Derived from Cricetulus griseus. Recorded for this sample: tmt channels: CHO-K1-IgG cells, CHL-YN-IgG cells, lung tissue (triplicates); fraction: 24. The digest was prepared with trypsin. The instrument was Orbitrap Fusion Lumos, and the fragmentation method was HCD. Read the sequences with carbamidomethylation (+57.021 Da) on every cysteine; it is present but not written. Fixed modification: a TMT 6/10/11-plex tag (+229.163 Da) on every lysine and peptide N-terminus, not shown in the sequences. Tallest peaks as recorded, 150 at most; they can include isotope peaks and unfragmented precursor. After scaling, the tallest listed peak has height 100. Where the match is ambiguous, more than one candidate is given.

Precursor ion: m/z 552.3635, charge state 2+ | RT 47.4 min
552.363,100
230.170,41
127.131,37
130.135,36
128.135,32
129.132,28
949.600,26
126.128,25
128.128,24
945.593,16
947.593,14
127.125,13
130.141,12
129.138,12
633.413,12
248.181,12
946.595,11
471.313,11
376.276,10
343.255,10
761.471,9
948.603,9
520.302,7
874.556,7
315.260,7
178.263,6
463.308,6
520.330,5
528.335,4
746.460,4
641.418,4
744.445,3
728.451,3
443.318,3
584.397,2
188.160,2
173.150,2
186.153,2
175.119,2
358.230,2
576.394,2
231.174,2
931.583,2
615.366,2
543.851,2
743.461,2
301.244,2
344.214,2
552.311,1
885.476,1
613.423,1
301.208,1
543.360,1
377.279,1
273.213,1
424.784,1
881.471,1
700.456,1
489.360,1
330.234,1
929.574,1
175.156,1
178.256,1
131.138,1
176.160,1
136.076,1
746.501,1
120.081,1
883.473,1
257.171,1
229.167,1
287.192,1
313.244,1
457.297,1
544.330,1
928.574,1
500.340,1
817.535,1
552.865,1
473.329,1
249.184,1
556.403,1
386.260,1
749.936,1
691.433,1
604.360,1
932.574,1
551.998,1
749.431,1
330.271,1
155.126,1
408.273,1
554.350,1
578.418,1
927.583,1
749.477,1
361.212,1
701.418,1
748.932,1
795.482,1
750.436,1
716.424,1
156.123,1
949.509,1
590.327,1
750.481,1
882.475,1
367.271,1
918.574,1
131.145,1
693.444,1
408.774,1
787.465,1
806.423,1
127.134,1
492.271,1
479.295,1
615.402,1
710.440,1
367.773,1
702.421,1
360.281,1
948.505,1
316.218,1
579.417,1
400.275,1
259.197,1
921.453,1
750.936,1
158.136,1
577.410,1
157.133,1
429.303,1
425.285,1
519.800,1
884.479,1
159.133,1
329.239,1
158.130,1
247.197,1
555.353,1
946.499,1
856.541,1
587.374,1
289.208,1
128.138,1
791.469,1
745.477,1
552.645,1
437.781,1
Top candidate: LGAGISK (75%) / anything else (25%)
Precursor neutral mass: 1102.712 Da
Interpreted peaks: 126.128 tag reporter | 127.125 tag reporter | 127.131 tag reporter | 127.134 tag reporter | 128.128 tag reporter | 128.135 tag reporter | 128.138 tag reporter | 129.132 tag reporter | 129.138 tag reporter | 130.135 tag reporter | 130.141 tag reporter | 131.138 tag reporter | 131.145 tag reporter | 230.170 tag ion | 231.174 tag ion iso1 | 315.260 a1 | 343.255 b1 | 344.214 y5-17^2 | 376.276 y1 | 377.279 y1 iso1 | 400.275 b2 | 443.318 a3 | 463.308 y2 | 471.313 b3 | 500.340 a4 | 528.335 b4 | 543.360 prec-18^2 | 543.851 prec-17^2 | 552.363 prec^2 | 552.865 prec^2 iso1 | 576.394 y3 | 613.423 a5 | 615.402 y4-18 | 633.413 y4 | 641.418 b5 | 700.456 a6 | 710.440 b6-18 | 728.451 b6 | 743.461 y6-18 | 744.445 y6-17 | 761.471 y6